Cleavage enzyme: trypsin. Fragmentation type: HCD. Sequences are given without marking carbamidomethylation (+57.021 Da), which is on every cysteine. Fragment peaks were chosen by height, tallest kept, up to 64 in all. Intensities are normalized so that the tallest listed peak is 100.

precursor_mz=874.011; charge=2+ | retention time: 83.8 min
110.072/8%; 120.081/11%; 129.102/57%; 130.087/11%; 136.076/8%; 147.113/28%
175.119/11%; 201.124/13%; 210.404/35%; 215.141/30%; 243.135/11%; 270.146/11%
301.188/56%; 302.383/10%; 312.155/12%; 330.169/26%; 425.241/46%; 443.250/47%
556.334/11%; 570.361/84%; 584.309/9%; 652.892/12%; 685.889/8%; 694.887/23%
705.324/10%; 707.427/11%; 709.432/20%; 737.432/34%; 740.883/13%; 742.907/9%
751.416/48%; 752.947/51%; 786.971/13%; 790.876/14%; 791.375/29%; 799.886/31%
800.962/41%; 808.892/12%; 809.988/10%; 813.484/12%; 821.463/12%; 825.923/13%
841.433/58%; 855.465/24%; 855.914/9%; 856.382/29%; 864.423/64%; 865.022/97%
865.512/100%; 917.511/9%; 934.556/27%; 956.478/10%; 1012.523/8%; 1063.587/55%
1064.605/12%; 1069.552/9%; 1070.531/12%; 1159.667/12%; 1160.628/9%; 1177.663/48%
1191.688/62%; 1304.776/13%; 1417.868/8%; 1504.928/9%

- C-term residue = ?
  The residue is lysine (K).

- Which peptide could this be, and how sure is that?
  EISLLKELNHPNIVK
Chance of being right: 99%

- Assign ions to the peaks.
  110.072 imm H | 129.102 y1-H2O | 130.087 y1-NH3 | 147.113 y1 | 201.124 internal-IS | 215.141 a2 | 243.135 b2 | 312.155 b3-H2O | 330.169 b3 | 425.241 b4-H2O | 443.250 b4 | 556.334 b5 | 570.361 y5 | 652.892 y11++ | 685.889 b12-H2O++ | 694.887 b12++ | 707.427 y6 | 709.432 y12++ | 742.907 b13-NH3++ | 751.416 b13++ | 752.947 y13++ | 800.962 b14++ | 813.484 b7 | 821.463 y7 | 865.512 precursor-NH3++ | 917.511 y8-NH3 | 934.556 y8 | 1063.587 y9 | 1159.667 b10-H2O | 1160.628 b10-NH3 | 1177.663 b10 | 1191.688 y10 | 1304.776 y11 | 1417.868 y12